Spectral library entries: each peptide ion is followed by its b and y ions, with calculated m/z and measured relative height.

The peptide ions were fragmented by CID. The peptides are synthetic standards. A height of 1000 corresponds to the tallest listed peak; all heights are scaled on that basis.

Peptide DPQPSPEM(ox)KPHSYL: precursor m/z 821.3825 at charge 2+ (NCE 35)
1) 763.87 : 1000 (y13^2)
2) 651.31 : 226 (y11^2)
3) 1301.62 : 178 (y11)
4) 755.84 : 77 (b13^2)
5) 1117.53 : 56 (y9)
6) 674.30 : 52 (b12^2)
7) 715.34 : 43 (y12^2)
8) 616.31 : 34 (y5)
9) 559.27 : 30 (y9^2)
10) 891.44 : 24 (y7)
11) 630.79 : 21 (b11^2)
12) 525.23 : 17 (b5)
13) 1026.46 : 15 (b9)
14) 1204.57 : 13 (y10)
15) 744.40 : 12 (y6)
16) 341.15 : 11 (b3)
17) 751.33 : 11 (b7)
18) 602.79 : 9 (y10^2)
19) 898.36 : 6 (b8)
20) 519.26 : 6 (y4)
21) 1260.57 : 5 (b11)
22) 622.28 : 4 (b6)
23) 438.20 : 4 (b4)
24) 295.17 : 4 (y2)
25) 562.26 : 3 (b10^2)
26) 382.20 : 2 (y3)
27) 1020.48 : 2 (y8)
28) 1123.51 : 1 (b10)
29) 1429.68 : 1 (y12)
30) 446.22 : 1 (y7^2)
31) 1347.60 : 1 (b12)

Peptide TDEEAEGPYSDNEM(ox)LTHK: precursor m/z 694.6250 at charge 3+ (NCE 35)
1) 933.40 : 1000 (y16^2)
2) 804.35 : 945 (y14^2)
3) 704.31 : 721 (y12^2)
4) 768.84 : 708 (y13^2)
5) 868.88 : 502 (y15^2)
6) 675.25 : 333 (b6)
7) 675.80 : 333 (y11^2)
8) 546.20 : 149 (b5)
9) 475.17 : 90 (b4)
10) 990.91 : 80 (y17^2)
11) 346.12 : 72 (b3)
12) 217.08 : 61 (b2)
13) 645.34 : 31 (y5)
14) 732.27 : 29 (b7)
15) 888.42 : 24 (y7)
16) 1090.48 : 21 (y9)
17) 498.30 : 15 (y4)
18) 284.17 : 14 (y2)
19) 968.38 : 13 (b17^2)
20) 502.23 : 13 (y8^2)
21) 992.38 : 13 (b9)
22) 385.22 : 12 (y3)
23) 1003.45 : 9 (y8)
24) 1194.44 : 8 (b11)
25) 444.72 : 6 (y7^2)
26) 829.32 : 5 (b8)
27) 1253.55 : 4 (y10)
28) 774.38 : 4 (y6)
29) 323.17 : 3 (y5^2)
30) 1407.62 : 2 (y12)
31) 1079.42 : 2 (b10)

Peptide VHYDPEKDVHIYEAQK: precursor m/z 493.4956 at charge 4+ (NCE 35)
1) 515.22 : 1000 (b4)
2) 237.13 : 477 (b2)
3) 610.79 : 418 (b10^2)
4) 638.31 : 404 (y5)
5) 751.40 : 364 (y6)
6) 494.27 : 222 (y8^2)
7) 624.64 : 184 (y15^3)
8) 475.25 : 181 (y4)
9) 444.73 : 160 (y7^2)
10) 612.28 : 116 (b5)
11) 615.83 : 108 (y10^2)
12) 376.20 : 104 (y6^2)
13) 728.88 : 94 (y12^2)
14) 542.59 : 68 (b13^3)
15) 238.13 : 65 (y4^2)
16) 346.21 : 64 (y3)
17) 848.90 : 52 (b14^2)
18) 400.20 : 51 (b3)
19) 741.32 : 49 (b6)
20) 680.35 : 48 (y11^2)
21) 608.96 : 46 (b15^3)
22) 551.78 : 46 (y9^2)
23) 667.33 : 43 (b11^2)
24) 984.44 : 36 (b8)
25) 566.27 : 25 (b14^3)
26) 813.38 : 25 (b13^2)
27) 486.25 : 21 (y12^3)
28) 147.11 : 18 (y1)
29) 499.58 : 15 (b12^3)
30) 786.39 : 11 (y13^2)
31) 888.46 : 9 (y7)
32) 258.12 : 8 (b4^2)
33) 200.60 : 7 (b3^2)
34) 371.16 : 7 (b6^2)
35) 319.66 : 7 (y5^2)
36) 869.42 : 6 (b7)
37) 867.92 : 6 (y14^2)
38) 275.17 : 5 (y2)
39) 987.53 : 5 (y8)
40) 1083.51 : 4 (b9)
41) 306.64 : 2 (b5^2)
42) 1102.55 : 2 (y9)
43) 173.61 : 1 (y3^2)
44) 1333.65 : 1 (b11)
45) 290.48 : 1 (b7^3)
46) 492.72 : 1 (b8^2)
47) 542.26 : 1 (b9^2)
48) 1220.57 : 1 (b10)

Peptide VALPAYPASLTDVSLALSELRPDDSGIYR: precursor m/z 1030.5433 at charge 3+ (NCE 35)
1) 1320.18 : 1000 (b26^2)
2) 615.35 : 576 (b6)
3) 1054.04 : 251 (y19^2)
4) 1320.65 : 223 (y11)
5) 1154.09 : 200 (y21^2)
6) 595.32 : 174 (y5)
7) 710.35 : 86 (y6)
8) 1003.51 : 78 (y18^2)
9) 1190.64 : 77 (b23^2)
10) 1189.61 : 76 (y22^2)
11) 596.31 : 72 (y10^2)
12) 1248.16 : 64 (b24^2)
13) 946.00 : 57 (y17^2)
14) 452.29 : 53 (b5)
15) 896.47 : 52 (y16^2)
16) 1191.61 : 48 (y10)
17) 870.47 : 39 (b9)
18) 983.56 : 27 (b10)
19) 922.43 : 26 (y8)
20) 1199.63 : 23 (b12)
21) 704.35 : 23 (y12^2)
22) 1133.13 : 19 (b22^2)
23) 1498.82 : 16 (b15)
24) 852.95 : 15 (y15^2)
25) 660.83 : 14 (y11^2)
26) 760.89 : 14 (y13^2)
27) 783.44 : 11 (b8)
28) 1078.53 : 10 (y9)
29) 1298.70 : 9 (b13)
30) 712.40 : 7 (b7)
31) 796.41 : 5 (y14^2)
32) 539.77 : 5 (y9^2)
33) 1407.69 : 5 (y12)
34) 381.25 : 4 (b4)
35) 508.29 : 3 (y4)
36) 1291.67 : 3 (b25^2)
37) 1890.99 : 2 (y17)
38) 1569.85 : 2 (b16)

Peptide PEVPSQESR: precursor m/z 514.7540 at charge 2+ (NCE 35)
1) 703.34 : 1000 (y6)
2) 227.10 : 394 (b2)
3) 326.17 : 353 (b3)
4) 802.41 : 245 (y7)
5) 401.71 : 104 (y7^2)
6) 262.15 : 41 (y2)
7) 767.36 : 38 (b7)
8) 931.45 : 26 (y8)
9) 352.17 : 24 (y6^2)
10) 606.28 : 23 (y5)
11) 391.19 : 10 (y3)
12) 423.22 : 7 (b4)
13) 638.31 : 4 (b6)
14) 519.25 : 3 (y4)
15) 854.39 : 2 (b8)
16) 175.12 : 2 (y1)
17) 303.65 : 1 (y5^2)
18) 510.26 : 1 (b5)

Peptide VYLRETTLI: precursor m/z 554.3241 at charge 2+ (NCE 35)
1) 488.78 : 1000 (b8^2)
2) 976.55 : 650 (b8)
3) 863.46 : 486 (b7)
4) 845.51 : 431 (y7)
5) 762.41 : 249 (b6)
6) 245.19 : 156 (y2)
7) 263.14 : 138 (b2)
8) 532.32 : 122 (b4)
9) 732.43 : 122 (y6)
10) 432.23 : 116 (b7^2)
11) 423.26 : 109 (y7^2)
12) 346.23 : 87 (y3)
13) 661.37 : 52 (b5)
14) 376.22 : 41 (b3)
15) 504.79 : 30 (y8^2)
16) 1008.57 : 25 (y8)
17) 447.28 : 21 (y4)
18) 576.32 : 16 (y5)
19) 331.19 : 11 (b5^2)

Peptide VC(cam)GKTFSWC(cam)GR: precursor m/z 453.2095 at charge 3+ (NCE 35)
1) 629.78 : 1000 (y10^2)
2) 549.76 : 719 (y9^2)
3) 578.25 : 118 (y4)
4) 392.17 : 117 (y3)
5) 260.11 : 103 (b2)
6) 333.14 : 59 (y5^2)
7) 665.28 : 57 (y5)
8) 347.17 : 53 (b6^2)
9) 232.14 : 50 (y2)
10) 521.25 : 34 (y8^2)
11) 693.34 : 32 (b6)
12) 913.40 : 30 (y7)
13) 289.63 : 27 (y4^2)
14) 390.69 : 24 (b7^2)
15) 780.37 : 19 (b7)
16) 483.73 : 17 (b8^2)
17) 812.35 : 16 (y6)
18) 546.27 : 11 (b5)
19) 592.25 : 10 (b10^2)
20) 445.22 : 10 (b4)
21) 563.74 : 9 (b9^2)
22) 175.12 : 7 (y1)
23) 317.13 : 4 (b3)
24) 966.45 : 3 (b8)
25) 457.20 : 2 (y7^2)
26) 223.12 : 2 (b4^2)
27) 273.64 : 1 (b5^2)
28) 1041.49 : 1 (y8)

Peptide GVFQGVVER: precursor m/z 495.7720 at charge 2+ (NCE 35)
1) 417.73 : 1000 (y7^2)
2) 559.32 : 522 (y5)
3) 403.23 : 243 (y3)
4) 687.38 : 237 (y6)
5) 687.38 : 237 (b7)
6) 304.16 : 215 (y2)
7) 304.17 : 215 (b3)
8) 432.22 : 124 (b4)
9) 834.45 : 111 (y7)
10) 588.31 : 96 (b6)
11) 467.26 : 68 (y8^2)
12) 502.30 : 58 (y4)
13) 175.12 : 43 (y1)
14) 816.43 : 36 (b8)
15) 344.19 : 27 (y6^2)
16) 489.25 : 24 (b5)
17) 157.10 : 17 (b2)
18) 280.16 : 2 (y5^2)
19) 933.52 : 1 (y8)

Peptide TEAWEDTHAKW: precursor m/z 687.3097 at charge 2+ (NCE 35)
1) 572.26 : 1000 (y9^2)
2) 585.26 : 740 (b10^2)
3) 886.41 : 646 (y7)
4) 1072.48 : 473 (y8)
5) 1041.43 : 456 (b9)
6) 1143.52 : 453 (y9)
7) 231.10 : 422 (b2)
8) 757.36 : 382 (y6)
9) 302.13 : 372 (b3)
10) 642.34 : 286 (y5)
11) 1169.52 : 274 (b10)
12) 333.19 : 250 (y2)
13) 970.39 : 226 (b8)
14) 488.21 : 211 (b4)
15) 541.29 : 196 (y4)
16) 404.23 : 194 (y3)
17) 536.75 : 193 (y8^2)
18) 617.26 : 117 (b5)
19) 732.28 : 114 (b6)
20) 636.79 : 76 (y10^2)
21) 205.10 : 63 (y1)
22) 833.33 : 49 (b7)
23) 521.22 : 22 (b9^2)
24) 485.70 : 21 (b8^2)
25) 379.19 : 4 (y6^2)
26) 321.67 : 3 (y5^2)

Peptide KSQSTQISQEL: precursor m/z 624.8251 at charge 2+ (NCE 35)
1) 559.28 : 1000 (b10^2)
2) 773.42 : 973 (b7)
3) 988.51 : 409 (b9)
4) 476.24 : 380 (y4)
5) 860.45 : 249 (b8)
6) 660.33 : 210 (b6)
7) 532.27 : 178 (b5)
8) 589.32 : 169 (y5)
9) 717.38 : 110 (y6)
10) 261.14 : 90 (y2)
11) 216.13 : 60 (b2)
12) 389.20 : 56 (y3)
13) 494.76 : 54 (b9^2)
14) 818.43 : 46 (y7)
15) 344.19 : 45 (b3)
16) 905.46 : 43 (y8)
17) 431.22 : 39 (b4)
18) 1117.55 : 36 (b10)
19) 430.73 : 24 (b8^2)
20) 1033.52 : 15 (y9)
21) 387.21 : 9 (b7^2)
22) 1120.55 : 3 (y10)
23) 266.64 : 1 (b5^2)